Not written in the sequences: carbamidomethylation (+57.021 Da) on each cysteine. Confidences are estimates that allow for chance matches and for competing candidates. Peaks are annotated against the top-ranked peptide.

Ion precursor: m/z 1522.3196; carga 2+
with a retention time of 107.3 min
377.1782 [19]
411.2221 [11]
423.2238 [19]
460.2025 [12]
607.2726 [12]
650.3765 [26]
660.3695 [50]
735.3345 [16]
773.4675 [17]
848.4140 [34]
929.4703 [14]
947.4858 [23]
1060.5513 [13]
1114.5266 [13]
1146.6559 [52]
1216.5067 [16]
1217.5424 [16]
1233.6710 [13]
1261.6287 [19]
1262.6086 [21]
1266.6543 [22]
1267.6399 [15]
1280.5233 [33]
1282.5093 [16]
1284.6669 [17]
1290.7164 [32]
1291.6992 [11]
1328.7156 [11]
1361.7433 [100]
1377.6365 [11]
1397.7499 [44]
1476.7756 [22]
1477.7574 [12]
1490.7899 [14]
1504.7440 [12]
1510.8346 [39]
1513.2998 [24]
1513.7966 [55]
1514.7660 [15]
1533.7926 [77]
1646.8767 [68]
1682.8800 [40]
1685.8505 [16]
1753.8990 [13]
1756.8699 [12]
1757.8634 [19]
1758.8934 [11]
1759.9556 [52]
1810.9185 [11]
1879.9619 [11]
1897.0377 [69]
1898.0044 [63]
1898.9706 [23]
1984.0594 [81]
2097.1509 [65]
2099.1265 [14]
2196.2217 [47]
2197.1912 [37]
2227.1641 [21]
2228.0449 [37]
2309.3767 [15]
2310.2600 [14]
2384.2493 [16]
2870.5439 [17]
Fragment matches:
mz,ion
377.1782,y3
460.2025,b5
607.2726,b6
660.3695,y6
735.3345,b7
848.4140,b8
929.4703,b9-H2O
947.4858,b9
1060.5513,b10
1146.6559,y10
1233.6710,y11
1266.6543,b12-H2O
1267.6399,b12-NH3
1284.6669,b12
1290.7164,y12
1361.7433,y13
1397.7499,b13
1476.7756,y14
1510.8346,b14
1513.2998,parent-H2O²⁺
1513.7966,parent-NH3²⁺
1533.7926,y15
1646.8767,y16
1682.8800,b16
1753.8990,b17
1759.9556,y17
1810.9185,b18
1879.9619,b19-H2O
1897.0377,y18
1984.0594,y19
2097.1509,y20
2196.2217,y21
2384.2493,b23
Peptide call: STAEAFQIVLSHLLGDAGSPYLIGLISDR 0.99
PTMs: none
Molecular formula: C137H219N35O43
Backbone bonds with an ion: 17 of 28
From protein: Protein spinster homolog 1 (SPNS1, Q9H2V7)
Organism: Homo sapiens
Order not shown by the fragments: S1-A5, P20-I23, G24-I26, S27-R29

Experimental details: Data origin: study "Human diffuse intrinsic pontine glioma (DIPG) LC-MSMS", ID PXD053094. The analysed material came from Homo sapiens. Whole-cell lysates of DIPG cells immunoprecipitated with anti-Flag affinity gel, eluates run on SDS-PAGE, Coomassie-stained bands excised, in-gel digested and analysed by LC-MS/MS on a Q Exactive HF; database search against human UniProt at 1% FDR. Sample details: material: anti-Flag immunoprecipitate from whole-cell lysate; extract: Flag affinity pull-down, SDS-PAGE gel bands. Cleavage enzyme: trypsin. Data were collected with HCD fragmentation on Q Exactive HF.